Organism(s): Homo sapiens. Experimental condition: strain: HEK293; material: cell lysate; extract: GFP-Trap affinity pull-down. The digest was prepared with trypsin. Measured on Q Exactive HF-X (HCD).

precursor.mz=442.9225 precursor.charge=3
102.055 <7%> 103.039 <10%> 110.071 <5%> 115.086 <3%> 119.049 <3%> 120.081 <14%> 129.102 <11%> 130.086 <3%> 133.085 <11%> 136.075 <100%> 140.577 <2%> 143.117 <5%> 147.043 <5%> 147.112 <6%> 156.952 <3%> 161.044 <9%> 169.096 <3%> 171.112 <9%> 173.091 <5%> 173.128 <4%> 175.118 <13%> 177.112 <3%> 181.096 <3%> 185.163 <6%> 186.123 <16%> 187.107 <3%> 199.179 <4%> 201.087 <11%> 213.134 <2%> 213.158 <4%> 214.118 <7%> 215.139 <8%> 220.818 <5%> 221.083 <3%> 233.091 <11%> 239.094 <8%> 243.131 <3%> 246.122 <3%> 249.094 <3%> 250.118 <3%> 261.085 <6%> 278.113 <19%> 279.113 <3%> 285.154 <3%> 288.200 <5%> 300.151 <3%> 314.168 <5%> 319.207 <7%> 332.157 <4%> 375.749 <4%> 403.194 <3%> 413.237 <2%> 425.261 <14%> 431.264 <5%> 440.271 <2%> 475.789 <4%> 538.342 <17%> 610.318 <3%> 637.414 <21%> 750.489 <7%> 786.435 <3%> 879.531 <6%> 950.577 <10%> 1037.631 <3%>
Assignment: YNVAEIVIHIR
ID confidence: 99%
PTMs: none
Mass error: +0.1 ppm
Share of listed intensity explained: 70%
Bonds covered: 9 of 10
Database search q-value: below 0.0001
Organism: Homo sapiens
Marked peaks: 102.055 imm E | 110.071 imm H | 136.075 imm Y | 143.117 VA-28 internal | 171.112 VA internal | 173.091 AE-28 internal | 175.118 y1 | 185.163 IV-28 internal | 186.123 NV-28 internal | 201.087 AE internal | 213.134 y3^2 | 213.158 IV internal | 214.118 NV internal | 215.139 EI-28 internal | 243.131 EI internal | 250.118 a2 | 261.085 b2-17 | 278.113 b2 | 285.154 NVA internal | 288.200 y2 | 300.151 VAE internal | 314.168 AEI internal | 319.207 y5^2 | 375.749 y6^2 | 413.237 VAEI internal | 425.261 y3 | 431.264 y7-18^2 | 440.271 y7^2 | 475.789 y8^2 | 538.342 y4 | 637.414 y5 | 750.489 y6 | 879.531 y7 | 950.577 y8